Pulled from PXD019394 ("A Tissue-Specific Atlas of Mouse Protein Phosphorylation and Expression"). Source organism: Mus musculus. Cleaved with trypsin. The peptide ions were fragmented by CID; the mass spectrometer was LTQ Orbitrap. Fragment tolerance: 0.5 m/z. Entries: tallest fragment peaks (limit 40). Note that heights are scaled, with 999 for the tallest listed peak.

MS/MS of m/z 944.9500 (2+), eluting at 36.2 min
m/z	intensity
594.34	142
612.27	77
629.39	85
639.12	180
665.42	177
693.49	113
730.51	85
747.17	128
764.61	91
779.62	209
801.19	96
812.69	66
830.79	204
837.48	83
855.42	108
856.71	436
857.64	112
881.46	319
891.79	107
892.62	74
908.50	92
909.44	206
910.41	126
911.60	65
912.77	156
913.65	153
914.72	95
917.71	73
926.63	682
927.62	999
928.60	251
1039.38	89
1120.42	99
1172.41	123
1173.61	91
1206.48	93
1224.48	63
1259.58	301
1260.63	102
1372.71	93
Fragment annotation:
594.34 y6
612.27 b7-18
665.42 y7
730.51 y15(2+)
764.61 y8
1172.41 y12
1173.61 y12+i
1206.48 b13-18
1224.48 b13
1259.58 y13
1260.63 y13+i
1372.71 y14
ID: SPSASSLSSM(ox)SSVASSVSSK
Assignment confidence: 90%
Modified residues: oxidation on M10
Molecular formula: C74H129N21O34S
Monoisotopic mass: 1887.8732 Da
Precursor error: +6.5 ppm
Share of listed intensity explained: 21%
Bond coverage: 7 of 19
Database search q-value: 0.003
Taxon: Mus musculus
Order not shown by the fragments: S1-S5, S9-S12, S15-K20